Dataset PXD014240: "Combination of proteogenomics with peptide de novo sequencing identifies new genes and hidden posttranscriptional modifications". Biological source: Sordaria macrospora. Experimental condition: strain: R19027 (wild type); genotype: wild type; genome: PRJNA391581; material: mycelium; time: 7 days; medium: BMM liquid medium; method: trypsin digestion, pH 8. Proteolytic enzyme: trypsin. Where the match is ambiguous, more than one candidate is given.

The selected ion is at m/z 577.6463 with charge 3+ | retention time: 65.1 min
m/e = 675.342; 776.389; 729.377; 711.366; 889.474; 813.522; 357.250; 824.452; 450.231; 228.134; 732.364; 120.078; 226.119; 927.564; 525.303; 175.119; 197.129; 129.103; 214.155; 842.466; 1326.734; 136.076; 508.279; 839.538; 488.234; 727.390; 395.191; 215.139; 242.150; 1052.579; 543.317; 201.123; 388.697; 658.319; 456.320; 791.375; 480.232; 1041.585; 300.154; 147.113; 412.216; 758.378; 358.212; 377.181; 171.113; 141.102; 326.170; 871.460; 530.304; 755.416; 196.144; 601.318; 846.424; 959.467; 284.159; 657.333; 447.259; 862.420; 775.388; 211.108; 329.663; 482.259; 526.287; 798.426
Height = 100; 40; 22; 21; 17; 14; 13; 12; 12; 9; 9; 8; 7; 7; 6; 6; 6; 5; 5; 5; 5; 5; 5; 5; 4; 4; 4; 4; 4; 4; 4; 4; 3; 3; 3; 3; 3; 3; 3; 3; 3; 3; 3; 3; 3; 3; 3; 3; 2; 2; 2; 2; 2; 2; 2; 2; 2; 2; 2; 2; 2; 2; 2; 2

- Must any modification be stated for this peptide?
  No modification to report.

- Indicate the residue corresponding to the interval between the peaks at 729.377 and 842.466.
  Difference 113.089, in line with leucine or isoleucine (L/I) (residue mass 113.084).

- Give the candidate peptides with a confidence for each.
  QITSIADIITPQSTSR
Match probability: 99%

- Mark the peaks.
  y1 = 175.119, int(IT-H2O) = 197.129, int(SI) = 201.123, a2 = 214.155, int(IT) = 215.139, int(PQ) = 226.119, b2 = 242.150, int(IAD) = 300.154, b3-NH3 = 326.170, y6-NH3²⁺ = 329.663, y7²⁺ = 388.697, b4-H2O = 412.216, y4 = 450.231, b5-H2O = 525.303, b5-NH3 = 526.287, b5 = 543.317, y6-H2O = 657.333, y6-NH3 = 658.319, y6 = 675.342, b7-H2O = 711.366, b7 = 729.377, y7-H2O = 758.378, y7 = 776.389, b8-H2O = 824.452, b8 = 842.466, y8-H2O = 871.460, y8 = 889.474

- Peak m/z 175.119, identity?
  The peak at m/z 175.119 comes from y1, that is, the last residue (R), charge 1+.